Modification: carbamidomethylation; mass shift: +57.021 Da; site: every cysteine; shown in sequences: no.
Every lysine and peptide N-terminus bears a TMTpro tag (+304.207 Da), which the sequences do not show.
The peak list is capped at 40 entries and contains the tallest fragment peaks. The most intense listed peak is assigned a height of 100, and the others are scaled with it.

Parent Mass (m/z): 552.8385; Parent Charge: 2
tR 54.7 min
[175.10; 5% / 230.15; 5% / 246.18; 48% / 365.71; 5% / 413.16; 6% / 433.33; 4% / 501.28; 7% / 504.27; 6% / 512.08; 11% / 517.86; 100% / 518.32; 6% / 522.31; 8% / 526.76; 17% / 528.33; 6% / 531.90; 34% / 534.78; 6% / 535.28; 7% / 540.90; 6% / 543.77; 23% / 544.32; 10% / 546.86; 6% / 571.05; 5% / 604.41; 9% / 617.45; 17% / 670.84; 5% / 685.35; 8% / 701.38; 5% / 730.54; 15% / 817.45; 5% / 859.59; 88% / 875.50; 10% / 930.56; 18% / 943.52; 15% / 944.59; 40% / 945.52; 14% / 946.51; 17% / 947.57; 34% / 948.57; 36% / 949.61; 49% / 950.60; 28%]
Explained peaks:
- 175.10: y1
- 246.18: y2
- 433.33: b2
- 504.27: b3
- 617.45: b4
- 730.54: b5
- 859.59: b6
- 930.56: b7
- 543.77: prec-H2O++
Candidate: GAAIIEAR [high]
PTMs: only the fixed ones
Cleavages seen: 6 of 7

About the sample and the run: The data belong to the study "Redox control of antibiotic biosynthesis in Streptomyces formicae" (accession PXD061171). The sample originates from Streptomyces formicae. Experimental condition: material: whole-cell biomass; medium: SFM agar; time: 5 days growth. The peptides come from proteins digested with trypsin. Spectra were recorded on Orbitrap Eclipse using CID fragmentation. Fragment m/z values are accurate only to about 0.5.